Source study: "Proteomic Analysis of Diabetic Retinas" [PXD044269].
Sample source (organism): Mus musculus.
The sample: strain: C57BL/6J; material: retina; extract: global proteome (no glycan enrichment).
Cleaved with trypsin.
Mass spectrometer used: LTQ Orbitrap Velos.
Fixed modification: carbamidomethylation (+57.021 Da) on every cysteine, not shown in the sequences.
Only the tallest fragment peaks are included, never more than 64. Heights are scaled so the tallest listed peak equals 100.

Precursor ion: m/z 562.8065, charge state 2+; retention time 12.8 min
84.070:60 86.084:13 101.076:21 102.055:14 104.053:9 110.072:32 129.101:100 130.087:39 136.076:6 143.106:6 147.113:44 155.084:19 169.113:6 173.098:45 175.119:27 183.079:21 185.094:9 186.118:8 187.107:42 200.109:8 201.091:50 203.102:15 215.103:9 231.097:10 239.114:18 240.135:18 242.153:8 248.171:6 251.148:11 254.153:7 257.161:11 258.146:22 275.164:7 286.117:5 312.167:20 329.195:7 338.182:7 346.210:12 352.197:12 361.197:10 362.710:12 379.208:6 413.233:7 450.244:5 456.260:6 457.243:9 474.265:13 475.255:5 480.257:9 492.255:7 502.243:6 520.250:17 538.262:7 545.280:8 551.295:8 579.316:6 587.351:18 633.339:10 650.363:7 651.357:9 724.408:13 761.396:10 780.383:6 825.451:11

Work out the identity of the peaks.
y1 (147.113) | y3 (346.210) | y4 (474.265) | y5 (587.351) | y6 (724.408) | y6 2+ (362.710) | y7 (825.451) | y7 2+ (413.233) | b5 (538.262) | b6 (651.357) | y1-H2O (129.101) | y1-NH3 (130.087) | y2-H2O (257.161) | y2-NH3 (258.146) | y4-NH3 (457.243) | b2-H2O (183.079) | b5-H2O (520.250) | b6-H2O (633.339) | b7-H2O (761.396) | a1 (102.055) | internal VTH (338.182) | internal THL (352.197) | internal HLQ (379.208) | internal HLQA (450.244) | internal THLQ (480.257) | H immonium (110.072)

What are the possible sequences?
- EAVTHLQAQK: high, 99%

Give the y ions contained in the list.
y1, y3, y4, y5, y6 and y7.